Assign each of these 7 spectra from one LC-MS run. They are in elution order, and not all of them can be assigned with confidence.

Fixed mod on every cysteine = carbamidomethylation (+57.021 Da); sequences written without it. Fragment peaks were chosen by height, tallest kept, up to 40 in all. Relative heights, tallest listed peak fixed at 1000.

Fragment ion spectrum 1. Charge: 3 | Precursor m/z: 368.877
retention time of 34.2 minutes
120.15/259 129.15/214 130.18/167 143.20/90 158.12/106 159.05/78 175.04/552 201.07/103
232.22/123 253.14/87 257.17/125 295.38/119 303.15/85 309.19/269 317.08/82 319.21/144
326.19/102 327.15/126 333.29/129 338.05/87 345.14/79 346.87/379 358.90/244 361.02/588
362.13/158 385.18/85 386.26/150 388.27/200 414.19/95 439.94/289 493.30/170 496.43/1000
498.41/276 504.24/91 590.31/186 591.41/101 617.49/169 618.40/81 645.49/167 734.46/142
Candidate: ILRDFVGER
Estimated confidence: 0.95
Other candidates: none
Matched peaks:
496.43  y8++
361.02  y3
175.04  y1
439.94  y7++
498.41  b4
120.15  imm. F
645.49  b5
362.13  y3 13C
158.12  y1-NH3

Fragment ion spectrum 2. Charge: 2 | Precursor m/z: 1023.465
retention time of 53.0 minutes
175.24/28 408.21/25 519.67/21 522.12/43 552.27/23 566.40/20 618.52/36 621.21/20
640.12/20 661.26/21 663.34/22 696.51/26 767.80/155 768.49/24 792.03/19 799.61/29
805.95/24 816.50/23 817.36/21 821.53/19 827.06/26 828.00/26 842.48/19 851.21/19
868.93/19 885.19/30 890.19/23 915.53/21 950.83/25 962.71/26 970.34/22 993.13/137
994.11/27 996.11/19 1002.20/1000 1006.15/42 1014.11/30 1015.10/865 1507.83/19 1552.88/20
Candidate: unassigned

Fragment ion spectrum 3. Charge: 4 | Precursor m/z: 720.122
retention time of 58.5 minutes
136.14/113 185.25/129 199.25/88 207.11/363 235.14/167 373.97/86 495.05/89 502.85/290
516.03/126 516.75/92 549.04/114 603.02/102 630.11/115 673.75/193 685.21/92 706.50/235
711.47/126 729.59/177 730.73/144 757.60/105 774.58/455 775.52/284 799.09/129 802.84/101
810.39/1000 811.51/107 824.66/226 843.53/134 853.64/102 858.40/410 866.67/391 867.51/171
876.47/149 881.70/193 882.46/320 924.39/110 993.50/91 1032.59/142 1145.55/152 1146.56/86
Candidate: no confident match

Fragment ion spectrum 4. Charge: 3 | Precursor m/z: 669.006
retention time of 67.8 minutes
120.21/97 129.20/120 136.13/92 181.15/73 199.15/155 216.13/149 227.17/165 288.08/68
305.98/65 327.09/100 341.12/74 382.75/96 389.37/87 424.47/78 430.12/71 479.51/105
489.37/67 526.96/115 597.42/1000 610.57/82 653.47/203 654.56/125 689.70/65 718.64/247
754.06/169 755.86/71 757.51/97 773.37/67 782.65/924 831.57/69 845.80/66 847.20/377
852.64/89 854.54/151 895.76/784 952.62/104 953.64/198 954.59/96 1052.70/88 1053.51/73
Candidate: TNPEGASEFDAIRLDITR
Estimated confidence: 0.99
Other candidates: none
Matched peaks:
597.42  y16+++
782.65  y14++
895.76  y16++
847.20  y15++
718.64  y12++
754.06  y13++
199.15  b2-NH3
216.13  b2
479.51  y8++ or y12+++
952.62  y17++
120.21  imm. F
389.37  y3
610.57  y10++

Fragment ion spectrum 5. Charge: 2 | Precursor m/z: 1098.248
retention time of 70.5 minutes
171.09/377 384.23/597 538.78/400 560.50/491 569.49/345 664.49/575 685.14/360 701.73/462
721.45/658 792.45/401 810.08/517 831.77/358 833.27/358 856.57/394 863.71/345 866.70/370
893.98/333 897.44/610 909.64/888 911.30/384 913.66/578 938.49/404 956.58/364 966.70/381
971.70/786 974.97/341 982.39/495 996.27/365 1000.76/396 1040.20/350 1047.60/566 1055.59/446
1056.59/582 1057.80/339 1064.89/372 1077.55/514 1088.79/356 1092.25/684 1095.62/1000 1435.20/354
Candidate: unassigned

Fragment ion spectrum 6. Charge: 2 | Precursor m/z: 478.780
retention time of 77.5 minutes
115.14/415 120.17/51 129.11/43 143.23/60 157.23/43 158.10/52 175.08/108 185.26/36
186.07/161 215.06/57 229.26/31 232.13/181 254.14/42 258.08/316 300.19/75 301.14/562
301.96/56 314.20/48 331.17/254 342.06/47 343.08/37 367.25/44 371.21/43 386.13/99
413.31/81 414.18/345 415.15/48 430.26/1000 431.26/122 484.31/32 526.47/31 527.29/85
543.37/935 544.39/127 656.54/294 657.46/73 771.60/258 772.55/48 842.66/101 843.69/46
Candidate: IAEVVAAGAR
Estimated confidence: 0.75
Other candidates: something else (prob. 0.25)
Matched peaks:
175.08  y1
527.29  y6-NH3
413.31  b4
158.10  y1-NH3
314.20  b3
185.26  b2
484.31  a5
229.26  y2-NH3

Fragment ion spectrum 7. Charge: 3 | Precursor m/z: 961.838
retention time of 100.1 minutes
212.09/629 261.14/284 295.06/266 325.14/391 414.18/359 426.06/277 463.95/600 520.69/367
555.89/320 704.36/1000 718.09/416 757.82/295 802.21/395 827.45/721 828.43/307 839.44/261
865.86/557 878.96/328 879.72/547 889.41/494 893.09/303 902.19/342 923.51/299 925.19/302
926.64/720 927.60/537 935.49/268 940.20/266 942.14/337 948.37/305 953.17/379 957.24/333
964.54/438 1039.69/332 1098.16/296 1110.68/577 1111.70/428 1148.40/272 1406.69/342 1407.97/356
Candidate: no peptide assigned

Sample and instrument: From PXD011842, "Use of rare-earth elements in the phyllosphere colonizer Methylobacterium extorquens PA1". Source organism: Methylorubrum extorquens PA1. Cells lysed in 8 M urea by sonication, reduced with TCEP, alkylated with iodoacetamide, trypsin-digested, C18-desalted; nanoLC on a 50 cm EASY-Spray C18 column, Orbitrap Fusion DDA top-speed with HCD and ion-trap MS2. Protease: trypsin. The peptide ions were fragmented by HCD; the mass spectrometer was Orbitrap Fusion. The fragment scans are low resolution (about ±0.5 m/z).